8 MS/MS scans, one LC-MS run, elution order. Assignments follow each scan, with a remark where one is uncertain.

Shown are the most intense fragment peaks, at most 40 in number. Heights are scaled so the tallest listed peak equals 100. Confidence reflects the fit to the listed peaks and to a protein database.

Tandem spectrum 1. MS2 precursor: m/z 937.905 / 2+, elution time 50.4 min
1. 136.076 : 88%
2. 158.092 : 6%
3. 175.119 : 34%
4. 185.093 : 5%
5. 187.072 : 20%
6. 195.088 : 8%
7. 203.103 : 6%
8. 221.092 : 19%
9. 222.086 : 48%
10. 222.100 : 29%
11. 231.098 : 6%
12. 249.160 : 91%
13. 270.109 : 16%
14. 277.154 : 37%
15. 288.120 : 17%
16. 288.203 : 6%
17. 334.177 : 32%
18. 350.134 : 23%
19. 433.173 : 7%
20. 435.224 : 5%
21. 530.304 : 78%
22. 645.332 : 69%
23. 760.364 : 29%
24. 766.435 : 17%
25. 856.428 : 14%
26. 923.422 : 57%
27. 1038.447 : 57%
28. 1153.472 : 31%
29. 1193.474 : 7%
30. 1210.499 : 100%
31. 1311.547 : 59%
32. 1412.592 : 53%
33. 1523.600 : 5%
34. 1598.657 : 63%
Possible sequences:
- IYGQ[Deamidated]TTGDDYDDNQLR (high, 90%)
Assignments:
  175.119 y1+
  288.203 y2+
  530.304 y4+
  645.332 y5+
  760.364 y6+
  923.422 y7+
  1038.447 y8+
  1153.472 y9+
  1210.499 y10+
  1311.547 y11+
  1412.592 y12+
  1598.657 y14+
  277.154 b2+
  334.177 b3+
  158.092 y1-NH3+
  1193.474 y10-NH3+
  249.160 a2+
  185.093 TT-H2O internal
  187.072 GQ[Deamidated] internal
  203.103 TT internal
  221.092 YG internal
  231.098 Q[Deamidated]T internal
  270.109 GQ[Deamidated]T-H2O internal
  288.120 GQ[Deamidated]T internal
  350.134 YGQ[Deamidated] internal
  136.076 imm Y

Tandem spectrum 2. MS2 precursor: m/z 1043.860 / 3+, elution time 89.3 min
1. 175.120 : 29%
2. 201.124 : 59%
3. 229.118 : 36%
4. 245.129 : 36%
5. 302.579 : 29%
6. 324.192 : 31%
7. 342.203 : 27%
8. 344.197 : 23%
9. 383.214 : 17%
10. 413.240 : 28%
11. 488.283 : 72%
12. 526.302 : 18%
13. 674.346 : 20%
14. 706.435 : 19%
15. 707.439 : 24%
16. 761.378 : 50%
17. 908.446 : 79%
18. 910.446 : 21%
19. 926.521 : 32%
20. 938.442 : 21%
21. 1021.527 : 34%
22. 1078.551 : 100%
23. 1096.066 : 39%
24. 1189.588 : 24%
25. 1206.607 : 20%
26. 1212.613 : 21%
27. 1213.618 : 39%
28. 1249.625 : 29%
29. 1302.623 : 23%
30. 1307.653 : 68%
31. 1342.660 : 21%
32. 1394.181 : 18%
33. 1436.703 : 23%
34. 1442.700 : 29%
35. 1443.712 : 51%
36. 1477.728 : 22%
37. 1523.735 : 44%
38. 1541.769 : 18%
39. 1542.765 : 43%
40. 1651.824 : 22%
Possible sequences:
- EVLALC[Carbamidomethyl]DHPTILDKSETQGLFSADAIER as its M+1 isotope (very high, 99%)
Assignments:
  175.120 y1+
  488.283 y4+
  674.346 y6+
  761.378 y7+
  908.446 y8+
  1021.527 y9+
  1078.551 y10+
  1206.607 y11+
  1307.653 y12+
  1436.703 y13+
  1523.735 y14+
  1651.824 y15+
  1096.066 y20++
  1394.181 y25++
  229.118 b2+
  342.203 b3+
  413.240 b4+
  938.442 b8+
  1249.625 b11+
  1477.728 b13+
  1189.588 y11-NH3+
  324.192 b3-H2O+
  201.124 a2+
  910.446 a8+

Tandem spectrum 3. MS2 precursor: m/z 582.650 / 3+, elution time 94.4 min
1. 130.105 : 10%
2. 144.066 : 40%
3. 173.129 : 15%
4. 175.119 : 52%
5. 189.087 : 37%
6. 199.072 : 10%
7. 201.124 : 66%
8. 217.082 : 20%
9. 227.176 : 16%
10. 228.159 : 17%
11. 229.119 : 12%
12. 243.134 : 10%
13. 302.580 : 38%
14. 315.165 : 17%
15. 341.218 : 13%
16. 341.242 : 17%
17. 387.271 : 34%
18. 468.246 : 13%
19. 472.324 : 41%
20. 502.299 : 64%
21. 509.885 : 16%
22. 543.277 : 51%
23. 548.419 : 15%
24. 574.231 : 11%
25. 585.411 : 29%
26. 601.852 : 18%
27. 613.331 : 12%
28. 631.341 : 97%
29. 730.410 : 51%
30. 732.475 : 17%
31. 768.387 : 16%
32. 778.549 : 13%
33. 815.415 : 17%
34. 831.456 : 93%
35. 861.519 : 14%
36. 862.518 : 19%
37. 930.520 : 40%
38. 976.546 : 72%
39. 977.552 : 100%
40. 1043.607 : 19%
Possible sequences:
- DTLEDKLVTVEDIVR as its M+1 isotope (very high, 99%)
Assignments:
  175.119 y1+
  387.271 y3+
  502.299 y4+
  631.341 y5+
  730.410 y6+
  831.456 y7+
  930.520 y8+
  1043.607 y9+
  217.082 b2+
  574.231 b5+
  815.415 b7+
  613.331 y5-H2O+
  199.072 b2-H2O+
  189.087 a2+
  173.129 VT-CO internal
  201.124 VT internal
  229.119 VE internal
  243.134 LE internal

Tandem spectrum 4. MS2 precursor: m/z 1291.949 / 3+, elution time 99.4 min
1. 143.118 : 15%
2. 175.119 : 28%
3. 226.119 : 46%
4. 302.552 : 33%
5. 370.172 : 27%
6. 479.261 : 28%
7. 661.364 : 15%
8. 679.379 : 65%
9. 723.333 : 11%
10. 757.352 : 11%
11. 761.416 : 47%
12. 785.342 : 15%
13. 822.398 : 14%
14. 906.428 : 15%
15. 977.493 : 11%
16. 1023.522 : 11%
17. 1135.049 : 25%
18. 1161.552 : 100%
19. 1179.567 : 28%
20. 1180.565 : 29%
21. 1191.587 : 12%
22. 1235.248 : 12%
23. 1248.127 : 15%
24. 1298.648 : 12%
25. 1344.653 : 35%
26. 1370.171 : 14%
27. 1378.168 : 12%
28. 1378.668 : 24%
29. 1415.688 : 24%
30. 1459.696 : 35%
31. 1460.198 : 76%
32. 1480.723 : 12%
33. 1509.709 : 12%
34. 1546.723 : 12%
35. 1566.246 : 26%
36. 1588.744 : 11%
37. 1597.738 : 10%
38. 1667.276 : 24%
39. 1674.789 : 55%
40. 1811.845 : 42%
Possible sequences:
- AVPSNASDNVYC[Carbamidomethyl]TLLAQSAVHGAMAGYTGYTSGLVNGR as its M+1 isotope (moderate, 80%)
- AVPSNASDNVYC[Carbamidomethyl]TLLAQ[Deamidated]SAVHGAMAGYTGYTSGLVNGR (very low, 5%)
- something else (very low, 15%)
A deamidated peptide is hard to tell from a heavier isotope of the unmodified one.
Assignments, taking the likeliest candidate:
  175.119 y1+
  1023.522 y10+
  1344.653 y13+
  1415.688 y14+
  1546.723 y15+
  1674.789 y17+
  1811.845 y18+
  906.428 y18++
  1378.168 y27++
  1459.696 y28++
  1566.246 y30++
  1667.276 y32++
  143.118 a2+
  370.172 PSNA internal
  1378.668 y27++ 13C
  1460.198 y28++ 13C

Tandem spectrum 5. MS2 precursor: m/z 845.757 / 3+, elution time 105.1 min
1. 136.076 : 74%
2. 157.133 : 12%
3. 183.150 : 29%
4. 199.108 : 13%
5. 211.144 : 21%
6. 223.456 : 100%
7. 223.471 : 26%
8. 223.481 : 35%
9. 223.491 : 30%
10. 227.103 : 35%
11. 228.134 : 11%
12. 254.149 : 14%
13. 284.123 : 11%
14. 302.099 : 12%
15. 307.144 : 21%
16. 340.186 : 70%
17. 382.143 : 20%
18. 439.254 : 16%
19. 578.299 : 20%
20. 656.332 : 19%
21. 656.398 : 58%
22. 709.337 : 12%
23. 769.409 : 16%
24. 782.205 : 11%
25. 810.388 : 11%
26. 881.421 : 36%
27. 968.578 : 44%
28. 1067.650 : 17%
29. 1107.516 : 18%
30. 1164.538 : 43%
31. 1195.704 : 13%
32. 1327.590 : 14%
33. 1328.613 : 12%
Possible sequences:
- ALGDEIGIPIEVYGPEATMTGIC[Carbamidomethyl]K as its M+1 isotope (high, 90%)
Assignments:
  307.144 y2+
  578.299 y5+
  709.337 y6+
  810.388 y7+
  881.421 y8+
  1107.516 y10+
  1164.538 y11+
  1327.590 y12+
  769.409 b8+
  157.133 a2+
  284.123 GPE internal
  302.099 GDE internal
  340.186 PIE internal
  439.254 PIEV internal
  136.076 imm Y

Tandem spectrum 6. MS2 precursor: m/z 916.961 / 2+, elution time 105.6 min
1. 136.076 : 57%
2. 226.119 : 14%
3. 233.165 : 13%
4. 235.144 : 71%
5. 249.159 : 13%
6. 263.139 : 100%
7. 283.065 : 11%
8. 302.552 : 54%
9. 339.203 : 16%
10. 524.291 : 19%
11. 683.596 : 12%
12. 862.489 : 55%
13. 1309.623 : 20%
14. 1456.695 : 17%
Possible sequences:
- VYLFGC[Carbamidomethyl]TEPQLVMFK as its M+1 isotope (high, 90%)
Assignments:
  524.291 y4+
  862.489 y7+
  1309.623 y11+
  1456.695 y12+
  263.139 b2+
  235.144 a2+
  226.119 PQ internal
  339.203 PQL internal
  136.076 imm Y

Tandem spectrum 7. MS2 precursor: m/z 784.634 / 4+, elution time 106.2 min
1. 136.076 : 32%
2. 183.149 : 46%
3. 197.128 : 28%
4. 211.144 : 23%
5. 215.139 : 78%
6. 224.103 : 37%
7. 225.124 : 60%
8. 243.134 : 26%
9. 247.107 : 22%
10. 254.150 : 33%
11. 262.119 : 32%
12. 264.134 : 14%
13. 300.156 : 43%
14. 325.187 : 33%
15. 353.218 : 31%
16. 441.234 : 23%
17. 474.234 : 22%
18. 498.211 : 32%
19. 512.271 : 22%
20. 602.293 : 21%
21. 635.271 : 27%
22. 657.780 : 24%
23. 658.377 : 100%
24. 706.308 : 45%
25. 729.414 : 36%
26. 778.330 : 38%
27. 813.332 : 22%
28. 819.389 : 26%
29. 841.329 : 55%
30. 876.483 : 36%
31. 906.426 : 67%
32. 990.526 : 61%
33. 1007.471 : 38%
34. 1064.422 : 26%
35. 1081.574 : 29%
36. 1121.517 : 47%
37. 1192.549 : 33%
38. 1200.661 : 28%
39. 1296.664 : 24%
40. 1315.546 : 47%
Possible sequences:
- QYSLPPHEC[Carbamidomethyl]GYPGSVFNPLNFAPTLEAK as its M+2 isotope (low, 60%)
- something else (low, 40%)
Assignments:
  658.377 y6+
  729.414 y7+
  876.483 y8+
  990.526 y9+
  1200.661 y11+
  474.234 b4-H2O+
  1315.546 b11-NH3+
  657.780 b11-H2O++
  706.308 b12-H2O++
  778.330 b14-H2O++
  264.134 a2+
  325.187 NPL internal
  441.234 PTLE internal
  512.271 PTLEA internal
  602.293 PGSVFN internal
  136.076 imm Y

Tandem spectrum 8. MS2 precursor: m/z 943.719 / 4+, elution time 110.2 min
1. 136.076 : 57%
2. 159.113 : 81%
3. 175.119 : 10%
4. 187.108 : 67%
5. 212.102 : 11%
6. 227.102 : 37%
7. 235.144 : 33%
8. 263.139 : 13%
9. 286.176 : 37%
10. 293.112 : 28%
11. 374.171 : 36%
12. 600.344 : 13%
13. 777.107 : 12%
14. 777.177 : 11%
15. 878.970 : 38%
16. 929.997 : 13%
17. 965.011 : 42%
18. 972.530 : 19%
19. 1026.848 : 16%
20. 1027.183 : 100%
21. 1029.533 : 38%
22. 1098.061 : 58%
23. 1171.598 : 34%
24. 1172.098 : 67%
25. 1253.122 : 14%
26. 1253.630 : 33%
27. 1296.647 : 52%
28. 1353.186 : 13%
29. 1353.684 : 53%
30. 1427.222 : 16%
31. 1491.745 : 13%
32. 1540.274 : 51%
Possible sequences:
- SVVYENPEFLSYFHEATPEAELGFLNIGSRPTR as its M+2 isotope (high, 90%)
Assignments:
  175.119 y1+
  878.970 y16++
  965.011 y18++
  1029.533 y19++
  1098.061 y20++
  1171.598 y21++
  1253.122 y22++
  1296.647 y23++
  1353.186 y24++
  1026.848 y27+++
  187.108 b2+
  286.176 b3+
  159.113 a2+
  212.102 NP internal
  227.102 PE internal
  235.144 VY-CO internal
  263.139 VY internal
  293.112 YE internal
  374.171 PEF internal
  136.076 imm Y
  1027.183 y27+++ 13C
  1172.098 y21++ 13C
  1253.630 y22++ 13C
  1353.684 y24++ 13C

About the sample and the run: The biological source of the sample is Cajanus cajan. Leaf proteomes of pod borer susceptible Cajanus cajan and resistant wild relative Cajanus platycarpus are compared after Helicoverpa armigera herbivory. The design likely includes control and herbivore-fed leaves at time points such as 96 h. Conditions of this sample: material: leaf. Digestion protease: trypsin. MS instrument: Q Exactive HF.